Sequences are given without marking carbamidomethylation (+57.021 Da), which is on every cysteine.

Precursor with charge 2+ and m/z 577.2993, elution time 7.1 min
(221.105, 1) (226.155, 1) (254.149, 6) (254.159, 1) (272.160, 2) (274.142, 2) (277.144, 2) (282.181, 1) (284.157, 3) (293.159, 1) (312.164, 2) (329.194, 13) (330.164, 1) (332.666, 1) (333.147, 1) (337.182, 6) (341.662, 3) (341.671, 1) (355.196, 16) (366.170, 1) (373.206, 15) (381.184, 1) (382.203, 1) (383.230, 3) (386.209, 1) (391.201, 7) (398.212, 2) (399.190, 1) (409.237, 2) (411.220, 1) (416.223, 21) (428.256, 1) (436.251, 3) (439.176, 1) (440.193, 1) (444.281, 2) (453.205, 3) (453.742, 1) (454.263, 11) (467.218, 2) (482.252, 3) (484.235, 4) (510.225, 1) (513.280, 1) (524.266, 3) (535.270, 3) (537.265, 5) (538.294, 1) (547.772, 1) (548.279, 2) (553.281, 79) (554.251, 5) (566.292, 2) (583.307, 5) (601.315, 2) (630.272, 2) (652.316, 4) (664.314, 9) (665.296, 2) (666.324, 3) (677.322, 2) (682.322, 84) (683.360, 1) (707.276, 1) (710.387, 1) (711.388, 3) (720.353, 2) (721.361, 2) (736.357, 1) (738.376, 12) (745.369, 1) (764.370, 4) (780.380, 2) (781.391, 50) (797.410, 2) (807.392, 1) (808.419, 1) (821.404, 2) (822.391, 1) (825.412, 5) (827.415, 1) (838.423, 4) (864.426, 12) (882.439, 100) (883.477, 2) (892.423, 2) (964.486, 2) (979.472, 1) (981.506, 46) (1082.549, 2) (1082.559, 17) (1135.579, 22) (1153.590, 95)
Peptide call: ATVTVEHSPGR
Confidence in the match: 99%
Elemental formula: C48H80N16O17
Theoretical neutral mass: 1152.5887 Da
Protein match: Protein FAM151A (FAM151A, F1N3E9)
Protein positions: 536-546
Measured neutral mass: 1152.584 Da
Stretches of unproven order: P9-G10
Labelled peaks: b3-H2O at 254.149; b3 at 272.160; y5 2+ at 277.144; y3-NH3 at 312.164; y3 at 329.194; int TVE at 330.164; b4-H2O at 355.196; b4 at 373.206; y7 2+ at 391.201; y4-H2O at 398.212; y4 at 416.223; int VEHS at 453.205; b5-H2O at 454.263; y9-H2O 2+ at 482.252; y5-H2O at 535.270; y5 at 553.281; b6-H2O at 583.307; b6 at 601.315; y6-H2O at 664.314; y6-NH3 at 665.296; y6 at 682.322; b7 at 738.376; y7-NH3 at 764.370; y7 at 781.391; a8 at 797.410; b8-H2O at 807.392; b8 at 825.412; y8-H2O at 864.426; y8 at 882.439; y9-NH3 at 964.486; b10 at 979.472; y9 at 981.506; y10 at 1082.559; p at 1153.590

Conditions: Biological source: Bos taurus. The sample: strain: Holstein (donor dams); material: pooled embryos; setting: developed in vivo; time: blastocyst. Proteolytic enzyme: trypsin. For these measurements the instrument was timsTOF Pro.